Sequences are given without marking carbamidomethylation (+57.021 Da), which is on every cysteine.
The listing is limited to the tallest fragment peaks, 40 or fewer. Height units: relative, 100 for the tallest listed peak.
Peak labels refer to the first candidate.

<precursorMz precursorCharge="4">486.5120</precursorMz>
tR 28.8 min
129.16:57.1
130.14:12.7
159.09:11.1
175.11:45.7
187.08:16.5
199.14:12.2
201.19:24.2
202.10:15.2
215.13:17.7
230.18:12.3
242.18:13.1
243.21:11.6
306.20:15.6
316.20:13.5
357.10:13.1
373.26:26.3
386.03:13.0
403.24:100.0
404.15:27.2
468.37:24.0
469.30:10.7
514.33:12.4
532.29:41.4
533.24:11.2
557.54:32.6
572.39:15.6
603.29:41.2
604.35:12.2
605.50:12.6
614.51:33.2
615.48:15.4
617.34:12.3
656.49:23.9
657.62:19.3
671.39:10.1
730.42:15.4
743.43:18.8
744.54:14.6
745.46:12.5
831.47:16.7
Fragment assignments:
m/z 175.11: y1+
m/z 242.18: b2+
m/z 306.20: y2+
m/z 403.24: y3+
m/z 404.15: y3+ 13C
m/z 514.33: y4-H2O+ or b14+++
m/z 532.29: y4+
m/z 533.24: y4+ 13C
m/z 557.54: b10++
m/z 603.29: y5+
m/z 604.35: y5+ 13C
m/z 605.50: b11-H2O++
m/z 614.51: b11++
m/z 656.49: b6+
Leading candidate: LKGEEVLTKDNIAEPMR
Estimated confidence: very strong
Modifications: none
Calculated mass: 1942.0194 Da
Mass error: -0.2 ppm
Bonds covered: 9 of 16
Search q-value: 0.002
Observed mass: 1942.019 Da

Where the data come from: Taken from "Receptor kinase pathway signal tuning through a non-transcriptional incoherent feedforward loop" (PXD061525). Material from Arabidopsis thaliana was analysed. Sample conditions: treatment: mock; material: seedlings; time: 2 h treatment; extract: anti-GFP immunoprecipitate, MAKR5 gel band 60-100 kDa. Proteolysis: trypsin. Analysis was carried out on Orbitrap Fusion. Expect fragment mass errors of up to 0.5 m/z.